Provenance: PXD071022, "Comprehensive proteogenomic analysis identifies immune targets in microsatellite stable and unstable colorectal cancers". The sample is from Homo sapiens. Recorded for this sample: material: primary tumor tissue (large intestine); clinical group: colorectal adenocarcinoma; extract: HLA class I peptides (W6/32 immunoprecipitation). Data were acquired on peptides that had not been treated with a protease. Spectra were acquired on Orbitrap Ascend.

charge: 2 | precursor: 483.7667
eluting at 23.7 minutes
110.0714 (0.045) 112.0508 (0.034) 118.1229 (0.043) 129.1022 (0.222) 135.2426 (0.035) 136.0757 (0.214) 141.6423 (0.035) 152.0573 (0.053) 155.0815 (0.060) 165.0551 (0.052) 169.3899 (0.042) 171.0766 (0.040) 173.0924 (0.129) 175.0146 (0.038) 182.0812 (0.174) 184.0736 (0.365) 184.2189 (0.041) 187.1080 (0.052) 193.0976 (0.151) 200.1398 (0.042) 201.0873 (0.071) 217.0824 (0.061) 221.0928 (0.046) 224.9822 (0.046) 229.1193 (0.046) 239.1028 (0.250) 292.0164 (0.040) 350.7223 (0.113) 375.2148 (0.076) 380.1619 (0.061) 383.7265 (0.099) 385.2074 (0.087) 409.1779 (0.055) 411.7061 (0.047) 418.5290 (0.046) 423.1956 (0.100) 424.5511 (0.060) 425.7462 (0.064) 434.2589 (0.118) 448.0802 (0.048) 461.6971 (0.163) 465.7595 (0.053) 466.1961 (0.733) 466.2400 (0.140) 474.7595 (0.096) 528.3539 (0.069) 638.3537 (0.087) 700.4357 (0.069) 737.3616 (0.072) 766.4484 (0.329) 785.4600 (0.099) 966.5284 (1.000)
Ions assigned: y1 = 182.0812, y2 = 239.1028, y6 = 638.3537, y7 = 766.4484, y7++ = 383.7265, b2 = 201.0873, b8 = 785.4600, y2-H2O = 221.0928, y7-NH3++ = 375.2148, a2 = 173.0924, p-H2O++ = 474.7595, p = 966.5284, Imm-Y = 136.0757
First choice: AEKKASIGY [good]
Bonds covered: 4 of 8; Organism: Homo sapiens; Observed mass: 965.519 Da; Order taken from the database: A1-E2, K4-I7